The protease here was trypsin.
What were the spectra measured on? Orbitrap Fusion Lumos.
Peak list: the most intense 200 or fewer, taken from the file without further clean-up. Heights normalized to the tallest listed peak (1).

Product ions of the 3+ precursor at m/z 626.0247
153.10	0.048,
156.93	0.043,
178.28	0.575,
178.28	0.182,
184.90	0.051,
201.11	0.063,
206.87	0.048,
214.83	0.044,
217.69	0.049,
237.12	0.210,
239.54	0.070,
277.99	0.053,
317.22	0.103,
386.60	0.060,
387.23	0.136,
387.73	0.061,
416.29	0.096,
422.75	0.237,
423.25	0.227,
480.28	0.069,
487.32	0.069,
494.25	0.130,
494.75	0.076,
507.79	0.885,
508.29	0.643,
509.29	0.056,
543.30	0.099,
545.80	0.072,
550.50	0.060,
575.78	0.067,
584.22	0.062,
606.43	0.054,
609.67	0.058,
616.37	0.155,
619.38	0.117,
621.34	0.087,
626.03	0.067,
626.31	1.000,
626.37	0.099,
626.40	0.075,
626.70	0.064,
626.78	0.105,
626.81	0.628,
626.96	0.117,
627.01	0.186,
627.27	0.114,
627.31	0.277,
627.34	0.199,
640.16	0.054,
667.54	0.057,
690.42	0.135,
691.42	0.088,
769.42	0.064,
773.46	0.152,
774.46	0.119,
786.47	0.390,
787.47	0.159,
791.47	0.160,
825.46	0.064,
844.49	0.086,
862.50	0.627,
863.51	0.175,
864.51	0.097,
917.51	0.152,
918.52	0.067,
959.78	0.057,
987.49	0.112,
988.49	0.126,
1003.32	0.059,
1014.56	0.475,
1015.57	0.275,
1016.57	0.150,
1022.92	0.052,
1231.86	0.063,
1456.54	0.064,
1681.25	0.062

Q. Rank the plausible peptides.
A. KYTLIATAPMGIEAVVAK
Estimated confidence: near certain
Next best: none

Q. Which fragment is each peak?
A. y10(2+) = 507.79 | y10(2+) iso1 = 508.29 | b8 = 862.50 | y10 = 1014.56 | y8 = 786.47 | y10 iso1 = 1015.57 | b8-H2O(2+) = 422.75 | b8-H2O(2+) iso1 = 423.25 | b8 iso1 = 863.51 | b7 = 791.47 | y8 iso1 = 787.47 | y6 = 616.37 | b7-H2O = 773.46 | y9 = 917.51 | y10 iso2 = 1016.57 | b7-H2O(2+) = 387.23 | b6 = 690.42 | b7-H2O iso1 = 774.46 | b5 = 619.38 | y3 = 317.22 | y11(2+) = 543.30 | precursor(3+) iso1 = 626.37 | b8 iso2 = 864.51 | y4 = 416.29 | b6 iso1 = 691.42 | b8-H2O = 844.49 | b10(2+) = 545.80 | b9(2+) = 480.28 | y5 = 487.32 | y9 iso1 = 918.52 | precursor(3+) = 626.03 | precursor(3+) iso2 = 626.70 | b7-H2O(2+) iso1 = 387.73